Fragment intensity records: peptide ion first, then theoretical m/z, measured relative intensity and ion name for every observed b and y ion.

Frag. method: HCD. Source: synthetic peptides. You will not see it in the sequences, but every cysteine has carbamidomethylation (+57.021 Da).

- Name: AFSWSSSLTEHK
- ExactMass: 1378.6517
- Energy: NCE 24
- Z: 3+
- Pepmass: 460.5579
Mass	Abund	label
147.11	4	y1
207.11	2	y3++
219.11	30	b2
284.17	6	y2
306.14	4	b3
314.18	2	y5++
357.69	2	y6++
401.21	4	y7++
413.21	3	y3
444.72	16	y8++
514.26	15	y4
537.76	22	y9++
581.28	100	y10++
627.35	5	y5
654.81	12	y11++
714.38	7	y6
801.41	14	y7
888.44	56	y8
1074.52	2	y9

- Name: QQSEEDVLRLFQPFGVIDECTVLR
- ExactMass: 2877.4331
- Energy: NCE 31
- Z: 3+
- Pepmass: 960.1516
Mass	Abund	label
175.12	20	y1
257.12	24	b2
344.16	9	b3
648.35	16	y5
703.36	55	y12++
737.37	8	b12++
767.39	7	y13++
777.39	45	y6
892.42	68	y7
937.48	8	b16++
975.52	10	y16++
1005.50	74	y8
1032.06	15	y17++
1081.59	25	y18++
1104.57	10	y9
1139.11	14	y19++
1161.59	64	y10
1203.63	27	y20++
1268.15	12	y21++
1308.66	20	y11
1311.67	96	y22++
1345.67	10	b11
1405.71	100	y12
1473.73	15	b12

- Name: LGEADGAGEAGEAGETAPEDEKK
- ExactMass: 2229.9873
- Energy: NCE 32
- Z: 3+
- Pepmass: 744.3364
Mass	Abund	label
147.11	5	y1
171.11	26	b2
275.21	10	y2
300.16	22	b3
371.19	8	b4
373.19	14	y6++
404.25	9	y3
408.71	3	y7++
459.23	2	y8++
486.22	7	b5
519.28	8	y4
523.75	1	y9++
543.24	3	b6
552.26	4	y10++
587.78	4	y11++
614.28	5	b7
648.32	4	y5
652.30	1	y12++
671.30	2	b8
680.82	4	y13++
716.33	7	y14++
745.37	100	y6
780.85	2	y15++
800.34	9	b9
809.37	14	y16++
816.41	18	y7
844.88	4	y17++
871.38	4	b10
873.39	16	y18++
917.46	21	y8
928.40	4	b11
930.91	10	y19++
966.43	10	y20++
1030.95	1	y21++
1046.50	6	y9
1057.44	5	b12
1059.46	7	y22++
1103.52	19	y10
1128.48	2	b13
1174.56	23	y11
1185.50	1	b14
1303.60	3	y12
1360.62	8	y13
1431.66	5	y14
1617.72	2	y16

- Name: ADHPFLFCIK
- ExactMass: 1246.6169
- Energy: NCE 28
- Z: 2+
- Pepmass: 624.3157
Mass	Abund	label
147.11	19	y1
260.20	9	y2
324.13	80	b3
420.23	9	y3
421.18	5	b4
462.75	13	y7++
531.28	49	y8++
567.30	14	y4
680.38	7	y5
681.34	9	b6
827.45	15	y6
924.50	100	y7
988.43	8	b8

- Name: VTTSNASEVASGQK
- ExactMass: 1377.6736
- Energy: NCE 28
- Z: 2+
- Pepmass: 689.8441
Mass	Abund	label
147.11	27	y1
201.12	58	b2
332.19	17	y3
419.22	36	y4
490.26	31	y5
503.25	17	b5
574.28	23	b6
589.33	25	y6
589.79	22	y12++
640.31	24	y13++
718.37	35	y7
805.41	100	y8
876.44	69	y9
990.49	36	y10
1077.52	59	y11
1178.56	62	y12

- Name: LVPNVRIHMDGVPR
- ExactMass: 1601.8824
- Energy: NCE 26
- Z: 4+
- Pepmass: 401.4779
Mass	Abund	label
175.12	2	y1
213.16	7	b2
272.17	3	y2
337.67	1	y6++
406.20	2	y7++
428.26	11	y4
464.25	100	y12+++
497.27	4	y13+++
540.79	2	y9++
543.29	12	y5
590.32	9	y10++
647.35	24	y11++
674.33	7	y6
695.87	4	y12++

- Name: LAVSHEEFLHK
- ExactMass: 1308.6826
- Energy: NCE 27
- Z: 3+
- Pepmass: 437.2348
Mass	Abund	label
147.11	8	y1
185.13	18	b2
284.17	9	y2
397.26	3	y3
470.24	30	y7++
508.29	1	b5
513.75	46	y8++
544.32	4	y4
563.29	71	y9++
598.81	100	y10++
673.37	6	y5
766.37	1	b7
802.41	13	y6
913.44	9	b8
939.47	4	y7
1026.50	9	y8

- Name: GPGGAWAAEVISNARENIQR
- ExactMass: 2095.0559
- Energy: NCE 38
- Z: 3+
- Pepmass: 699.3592
Mass	Abund	label
155.08	29	b2
175.12	35	y1
212.10	31	b3
269.12	18	b4
303.18	6	y2
340.16	21	b5
416.26	4	y3
443.75	2	y7++
500.77	1	y8++
526.24	7	b6
530.30	14	y4
544.28	7	y9++
597.28	2	b7
600.83	9	y10++
650.36	33	y11++
659.35	8	y5
714.88	20	y12++
750.40	62	y13++
785.92	100	y14++
878.96	85	y15++
914.48	26	y16++
942.99	21	y17++
971.50	59	y18++
1087.56	4	y9
1200.64	2	y10

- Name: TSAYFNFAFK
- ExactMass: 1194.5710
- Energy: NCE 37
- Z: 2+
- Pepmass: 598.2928
Mass	Abund	label
147.11	45	y1
189.09	85	b2
260.12	23	b3
294.18	80	y2
365.22	70	y3
423.19	3	b4
468.73	2	y7++
512.29	56	y4
626.33	57	y5
773.40	100	y6
936.46	57	y7
1007.50	37	y8
1094.53	9	y9

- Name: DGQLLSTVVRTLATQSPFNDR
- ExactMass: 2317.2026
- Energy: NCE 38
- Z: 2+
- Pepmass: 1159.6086
Mass	Abund	label
173.06	11	b2
175.12	100	y1
290.15	10	y2
301.11	99	b3
414.20	30	b4
527.28	14	b5
648.31	29	y5
735.34	18	y6
802.43	9	y14++
964.45	15	y8
1035.49	13	y9
1069.60	9	b10
1102.10	98	y20++
1148.57	17	y10
1170.65	10	b11
1249.62	18	y11
1670.91	11	b16

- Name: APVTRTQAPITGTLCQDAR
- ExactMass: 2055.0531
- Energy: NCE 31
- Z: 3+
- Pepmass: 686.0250
Mass	Abund	label
169.10	27	b2
175.12	11	y1
246.16	56	y2
268.17	7	b3
325.14	9	y5++
361.18	10	y3
369.21	8	b4
377.71	33	b7++
381.68	8	y6++
413.23	31	b8++
432.21	5	y7++
460.72	2	y8++
461.76	55	b9++
489.24	22	y4
511.24	7	y9++
518.30	11	b10++
525.31	6	b5
568.82	9	b11++
597.34	5	b12++
616.31	18	y11++
626.36	4	b6
647.86	4	b13++
649.27	87	y5
651.83	2	y12++
754.42	48	b7
762.36	42	y6
825.46	100	b8
844.43	5	y15++
863.40	28	y7
894.95	17	y16++
920.43	76	y8
944.49	25	y17++
993.02	8	y18++
1021.47	92	y9
1035.59	26	b10
1134.56	11	y10
1136.64	7	b11
1193.66	4	b12
1231.61	14	y11
1294.71	4	b13
1302.65	2	y12